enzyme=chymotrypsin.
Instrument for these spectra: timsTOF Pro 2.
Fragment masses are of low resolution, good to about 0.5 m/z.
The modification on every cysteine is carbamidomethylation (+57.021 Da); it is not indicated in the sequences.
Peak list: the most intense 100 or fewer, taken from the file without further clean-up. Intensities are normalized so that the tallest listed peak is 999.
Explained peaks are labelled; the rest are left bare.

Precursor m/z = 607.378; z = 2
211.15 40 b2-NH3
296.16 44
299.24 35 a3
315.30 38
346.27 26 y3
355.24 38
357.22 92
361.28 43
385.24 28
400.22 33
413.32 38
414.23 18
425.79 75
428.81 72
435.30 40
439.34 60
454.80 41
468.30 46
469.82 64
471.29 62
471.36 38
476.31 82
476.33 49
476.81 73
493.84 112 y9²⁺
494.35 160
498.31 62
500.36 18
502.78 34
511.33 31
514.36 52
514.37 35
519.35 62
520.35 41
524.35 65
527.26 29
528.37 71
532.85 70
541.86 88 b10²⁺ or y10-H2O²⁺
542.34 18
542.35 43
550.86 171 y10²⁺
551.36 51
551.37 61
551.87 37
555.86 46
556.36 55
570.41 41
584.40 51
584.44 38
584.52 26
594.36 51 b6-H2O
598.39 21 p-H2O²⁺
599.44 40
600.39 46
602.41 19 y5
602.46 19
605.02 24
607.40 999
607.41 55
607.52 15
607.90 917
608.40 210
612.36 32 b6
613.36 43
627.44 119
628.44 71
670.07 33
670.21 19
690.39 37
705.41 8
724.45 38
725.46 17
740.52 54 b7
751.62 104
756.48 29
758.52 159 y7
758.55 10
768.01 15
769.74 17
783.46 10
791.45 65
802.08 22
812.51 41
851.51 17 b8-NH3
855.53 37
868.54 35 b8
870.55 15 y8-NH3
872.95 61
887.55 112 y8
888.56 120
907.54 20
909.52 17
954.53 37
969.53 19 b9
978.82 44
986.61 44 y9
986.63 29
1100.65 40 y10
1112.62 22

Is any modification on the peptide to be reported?
No.

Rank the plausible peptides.
LNVEGVKKTIL (0.99)

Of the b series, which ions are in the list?
b6, b7, b8 and b9.

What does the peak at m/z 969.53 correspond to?
That's b9 at m/z 969.53, in other words the first 9 residues (LNVEGVKKT), charge 1+.

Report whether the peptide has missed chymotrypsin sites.
Total missed: 1 (after L1).

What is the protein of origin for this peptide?
Aryl-hydrocarbon-interacting protein-like 1 (AIPL1, Q9NZN9), residues 7 to 17.